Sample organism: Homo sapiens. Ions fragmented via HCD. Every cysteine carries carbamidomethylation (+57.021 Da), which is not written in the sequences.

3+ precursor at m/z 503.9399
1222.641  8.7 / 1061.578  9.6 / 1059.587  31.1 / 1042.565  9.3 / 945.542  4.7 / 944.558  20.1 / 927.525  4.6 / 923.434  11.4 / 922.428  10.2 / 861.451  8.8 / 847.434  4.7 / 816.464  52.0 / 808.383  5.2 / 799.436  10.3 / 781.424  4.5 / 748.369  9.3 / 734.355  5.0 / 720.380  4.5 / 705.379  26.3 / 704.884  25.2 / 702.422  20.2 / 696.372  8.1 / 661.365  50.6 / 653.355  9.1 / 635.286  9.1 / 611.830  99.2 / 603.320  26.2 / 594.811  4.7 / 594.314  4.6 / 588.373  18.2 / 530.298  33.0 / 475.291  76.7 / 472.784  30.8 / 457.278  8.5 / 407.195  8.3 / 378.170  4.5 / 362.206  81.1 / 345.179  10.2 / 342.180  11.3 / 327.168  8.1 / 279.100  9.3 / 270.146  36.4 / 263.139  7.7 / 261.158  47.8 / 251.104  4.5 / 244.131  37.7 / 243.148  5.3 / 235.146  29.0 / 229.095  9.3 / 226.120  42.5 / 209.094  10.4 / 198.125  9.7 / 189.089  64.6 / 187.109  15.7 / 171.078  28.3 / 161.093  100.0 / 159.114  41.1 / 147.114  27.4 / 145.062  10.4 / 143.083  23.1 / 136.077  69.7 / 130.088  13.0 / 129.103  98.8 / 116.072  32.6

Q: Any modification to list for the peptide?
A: No modification to report.

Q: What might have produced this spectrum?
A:
  TSVYDKNNLLTNK [firm, 99%]

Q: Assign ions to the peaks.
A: 129.103: y1-H2O, 130.088: y1-NH3, 136.077: imm. Y, 147.114: y1, 159.114: internal SV-CO, 161.093: a2, 171.078: b2-H2O, 187.109: internal SV, 189.089: b2, 229.095: internal NN, 235.146: internal VY-CO, 243.148: y2-H2O, 244.131: y2-NH3, 251.104: internal YD-CO, 261.158: y2, 263.139: internal VY, 270.146: b3-H2O, 279.100: internal YD, 342.180: internal NNL, 345.179: y3-NH3, 362.206: y3, 378.170: internal VYD, 407.195: internal YDK, 457.278: y4-H2O, 472.784: y8^2, 475.291: y4, 530.298: y9^2, 588.373: y5, 603.320: y10-NH3^2, 611.830: y10^2, 661.365: y11^2, 696.372: y12-NH3^2, 702.422: y6, 704.884: y12^2, 799.436: y7-NH3, 808.383: b7, 816.464: y7, 922.428: b8, 923.434: b8 iso1, 927.525: y8-NH3, 944.558: y8, 1042.565: y9-NH3, 1059.587: y9

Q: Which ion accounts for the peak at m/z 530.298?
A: Identity of m/z 530.298: y9^2 - the last 9 residues (DKNNLLTNK), charge 2+.

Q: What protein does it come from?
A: Guanine deaminase (GDA, Q9Y2T3), residues 262 to 274.